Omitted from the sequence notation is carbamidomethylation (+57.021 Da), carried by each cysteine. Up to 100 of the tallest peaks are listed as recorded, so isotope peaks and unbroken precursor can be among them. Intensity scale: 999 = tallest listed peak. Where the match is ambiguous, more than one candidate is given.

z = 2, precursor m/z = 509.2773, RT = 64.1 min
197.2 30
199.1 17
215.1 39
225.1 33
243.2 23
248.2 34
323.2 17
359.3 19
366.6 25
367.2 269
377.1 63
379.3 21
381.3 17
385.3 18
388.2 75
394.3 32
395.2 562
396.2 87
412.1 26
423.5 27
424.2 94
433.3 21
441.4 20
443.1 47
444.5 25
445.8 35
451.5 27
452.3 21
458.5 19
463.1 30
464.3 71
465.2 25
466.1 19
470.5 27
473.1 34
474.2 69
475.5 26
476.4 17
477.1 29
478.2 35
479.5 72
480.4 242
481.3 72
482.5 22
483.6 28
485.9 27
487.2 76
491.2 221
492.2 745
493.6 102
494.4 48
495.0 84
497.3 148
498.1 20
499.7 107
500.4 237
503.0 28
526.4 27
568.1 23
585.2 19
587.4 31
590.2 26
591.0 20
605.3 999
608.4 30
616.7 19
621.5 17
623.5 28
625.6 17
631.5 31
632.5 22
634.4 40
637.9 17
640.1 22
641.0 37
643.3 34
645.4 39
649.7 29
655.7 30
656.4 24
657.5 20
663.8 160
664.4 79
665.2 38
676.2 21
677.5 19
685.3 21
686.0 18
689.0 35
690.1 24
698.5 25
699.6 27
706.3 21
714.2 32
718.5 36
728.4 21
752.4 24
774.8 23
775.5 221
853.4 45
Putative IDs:
1. ELGLIDETK (99%)
Mods: none
Elemental formula: C44H76N10O17
Theoretical neutral mass: 1016.5390 Da
Matched intensity: 46%
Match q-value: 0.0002
Measured neutral mass: 1016.540 Da
Peaks accounted for: a2 215.1; b2-H2O 225.1; b2 243.2; y2 248.2; y3 377.1; b4-H2O 395.2; b4-H2O iso1 396.2; y4-H2O 474.2; y4 492.2; precursor-H2O 2+ 500.4; b5 526.4; y5 605.3; b7-H2O 752.4; y7 775.5

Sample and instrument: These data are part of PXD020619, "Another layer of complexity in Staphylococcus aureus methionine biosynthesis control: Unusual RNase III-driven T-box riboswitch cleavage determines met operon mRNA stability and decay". The sample analysed here came from Staphylococcus aureus subsp. aureus str. Newman. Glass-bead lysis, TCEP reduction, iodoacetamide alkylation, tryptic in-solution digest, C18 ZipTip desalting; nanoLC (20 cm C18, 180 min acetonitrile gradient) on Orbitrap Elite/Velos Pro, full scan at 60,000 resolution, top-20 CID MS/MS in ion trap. Sample details: strain: Newman; material: cells; medium: chemically defined medium without methionine; treatment: methionine addition after methionine deprivation; dose: 10 mM methionine; time: 60 min after methionine addition; method: Orbitrap Elite, label-free. The proteins had been digested by trypsin. Fragmentation was done with CID. Low-resolution MS/MS; allow 0.5 m/z on fragment masses.